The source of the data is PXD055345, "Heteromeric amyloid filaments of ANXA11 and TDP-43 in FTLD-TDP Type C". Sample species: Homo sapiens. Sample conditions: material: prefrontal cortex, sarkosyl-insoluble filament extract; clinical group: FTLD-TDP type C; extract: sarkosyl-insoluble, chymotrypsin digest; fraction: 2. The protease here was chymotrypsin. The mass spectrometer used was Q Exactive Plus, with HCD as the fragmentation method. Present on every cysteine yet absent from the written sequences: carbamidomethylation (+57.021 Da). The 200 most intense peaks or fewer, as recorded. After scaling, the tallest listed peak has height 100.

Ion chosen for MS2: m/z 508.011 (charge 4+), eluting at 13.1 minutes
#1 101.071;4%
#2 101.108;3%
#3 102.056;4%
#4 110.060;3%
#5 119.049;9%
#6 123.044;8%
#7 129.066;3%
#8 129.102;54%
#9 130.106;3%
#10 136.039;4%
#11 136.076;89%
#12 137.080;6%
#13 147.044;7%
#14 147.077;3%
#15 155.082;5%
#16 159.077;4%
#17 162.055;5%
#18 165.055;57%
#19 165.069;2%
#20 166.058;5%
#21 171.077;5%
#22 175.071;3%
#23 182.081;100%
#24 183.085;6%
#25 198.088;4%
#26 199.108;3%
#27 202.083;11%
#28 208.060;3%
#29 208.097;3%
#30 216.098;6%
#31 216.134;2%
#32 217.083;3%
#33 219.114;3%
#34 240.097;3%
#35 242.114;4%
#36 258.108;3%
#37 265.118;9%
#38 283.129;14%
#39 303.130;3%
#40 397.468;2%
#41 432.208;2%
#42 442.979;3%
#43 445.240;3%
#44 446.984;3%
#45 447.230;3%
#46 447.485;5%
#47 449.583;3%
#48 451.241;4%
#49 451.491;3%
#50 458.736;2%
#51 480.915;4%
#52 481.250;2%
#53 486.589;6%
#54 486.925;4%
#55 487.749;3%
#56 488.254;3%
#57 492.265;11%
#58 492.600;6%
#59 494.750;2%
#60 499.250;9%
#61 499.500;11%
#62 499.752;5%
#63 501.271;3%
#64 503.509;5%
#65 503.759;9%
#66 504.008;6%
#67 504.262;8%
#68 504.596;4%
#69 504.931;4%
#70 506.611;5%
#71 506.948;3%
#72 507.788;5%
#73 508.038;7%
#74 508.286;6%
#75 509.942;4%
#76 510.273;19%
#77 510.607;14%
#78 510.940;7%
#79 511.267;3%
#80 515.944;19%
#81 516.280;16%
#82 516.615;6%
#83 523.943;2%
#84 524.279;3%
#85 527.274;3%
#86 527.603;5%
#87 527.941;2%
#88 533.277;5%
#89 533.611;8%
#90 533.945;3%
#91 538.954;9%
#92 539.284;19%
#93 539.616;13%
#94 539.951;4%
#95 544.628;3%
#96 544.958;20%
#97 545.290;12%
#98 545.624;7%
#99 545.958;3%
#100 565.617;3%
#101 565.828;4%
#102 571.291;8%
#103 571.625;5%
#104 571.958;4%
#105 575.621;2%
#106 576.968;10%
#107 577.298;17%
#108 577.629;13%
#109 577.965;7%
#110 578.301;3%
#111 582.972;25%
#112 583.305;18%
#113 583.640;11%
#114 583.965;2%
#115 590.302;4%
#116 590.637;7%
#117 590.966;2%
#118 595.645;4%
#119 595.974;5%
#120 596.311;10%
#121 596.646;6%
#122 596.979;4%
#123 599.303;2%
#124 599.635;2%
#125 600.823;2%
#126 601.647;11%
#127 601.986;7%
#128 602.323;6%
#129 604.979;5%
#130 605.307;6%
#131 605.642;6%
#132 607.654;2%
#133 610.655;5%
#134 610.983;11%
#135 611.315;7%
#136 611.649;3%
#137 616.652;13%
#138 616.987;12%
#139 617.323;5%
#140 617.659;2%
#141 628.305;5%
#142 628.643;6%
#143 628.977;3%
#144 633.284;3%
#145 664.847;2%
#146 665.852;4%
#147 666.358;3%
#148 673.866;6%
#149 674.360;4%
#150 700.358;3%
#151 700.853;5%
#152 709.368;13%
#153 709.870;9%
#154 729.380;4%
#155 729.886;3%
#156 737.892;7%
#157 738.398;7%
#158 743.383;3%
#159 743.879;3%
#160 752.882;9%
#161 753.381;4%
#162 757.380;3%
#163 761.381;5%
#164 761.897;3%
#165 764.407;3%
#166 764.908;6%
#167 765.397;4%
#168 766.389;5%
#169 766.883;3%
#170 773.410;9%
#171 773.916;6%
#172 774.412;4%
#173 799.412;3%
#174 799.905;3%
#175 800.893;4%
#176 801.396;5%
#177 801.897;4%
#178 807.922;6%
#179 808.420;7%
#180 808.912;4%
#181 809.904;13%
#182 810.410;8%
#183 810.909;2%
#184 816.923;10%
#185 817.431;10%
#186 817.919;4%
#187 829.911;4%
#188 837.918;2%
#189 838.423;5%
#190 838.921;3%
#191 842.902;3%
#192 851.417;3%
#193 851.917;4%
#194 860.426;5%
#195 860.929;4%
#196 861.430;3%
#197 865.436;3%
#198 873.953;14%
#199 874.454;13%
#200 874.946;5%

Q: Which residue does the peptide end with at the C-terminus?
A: Y = tyrosine.

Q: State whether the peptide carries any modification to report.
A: No, nothing to report.

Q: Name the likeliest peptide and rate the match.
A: KSSEGSGKKKLSEQASNTY
Posterior probability: 99%
Alternatives: none

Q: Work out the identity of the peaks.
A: 182.081 is y1; 283.129 is y2; 799.412 is y15++; 533.277 is y15+++; 216.134 is b2; 432.208 is b4; 633.284 is b7; 761.381 is b8; 445.240 is b9++; 565.828 is b11++; 673.866 is b13++; 449.583 is b13+++; 737.892 is b14++; 492.265 is b14+++; 773.410 is b15++; 515.944 is b15+++; 816.923 is b16++; 544.958 is b16+++; 873.953 is b17++; 582.972 is b17+++; 616.652 is b18+++; 265.118 is y2-H2O; 761.897 is y14-H2O++; 199.108 is b2-NH3; 208.097 is b4-NH3++; 600.823 is b12-NH3++; 729.380 is b14-NH3++; 764.407 is b15-H2O++; 764.908 is b15-NH3++; 807.922 is b16-H2O++; 808.420 is b16-NH3++; 865.436 is b17-NH3++; 101.108 is a1; 503.509 is precursor-H2O++++; 503.759 is precursor-NH3++++; 147.077 is internal SS-CO; 159.077 is internal AS; 175.071 is internal SS; 198.088 is internal NT-H2O; 202.083 is internal SN; 216.098 is internal NT; 217.083 is internal SE; 240.097 is internal EQ-H2O; 258.108 is internal EQ; 303.130 is internal SNT; 101.071 is Imm-Q; 102.056 is Imm-E; 136.076 is Imm-Y; 137.080 is Imm-Y isotope; 183.085 is y1 isotope; 492.600 is b14+++ isotope; 504.008 is precursor-NH3++++ isotope; 504.262 is precursor-NH3++++ 2nd isotope; 516.280 is b15+++ isotope; 516.615 is b15+++ 2nd isotope; 533.611 is y15+++ isotope; 533.945 is y15+++ 2nd isotope; 545.290 is b16+++ isotope; 545.624 is b16+++ 2nd isotope; 545.958 is b16+++ 3rd isotope; 583.305 is b17+++ isotope; 583.640 is b17+++ 2nd isotope; 616.987 is b18+++ isotope; 617.323 is b18+++ 2nd isotope; 617.659 is b18+++ 3rd isotope; 729.886 is b14-NH3++ isotope; 738.398 is b14++ isotope; 773.916 is b15++ isotope; 774.412 is b15++ 2nd isotope; 817.431 is b16++ isotope; 874.454 is b17++ isotope

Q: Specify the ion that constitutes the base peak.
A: The signal at m/z 182.081 is annotated y1: the last residue (Y), charge 1+.

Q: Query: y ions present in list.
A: y1, y2 and y15.

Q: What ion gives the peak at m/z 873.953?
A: Ion: b17++. m/z: 873.953. Corresponds to the first 17 residues (KSSEGSGKKKLSEQASN), charge 2+.

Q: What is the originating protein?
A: 1-phosphatidylinositol 4,5-bisphosphate phosphodiesterase beta-1 (PLCB1, Q9NQ66), residues 472 to 490.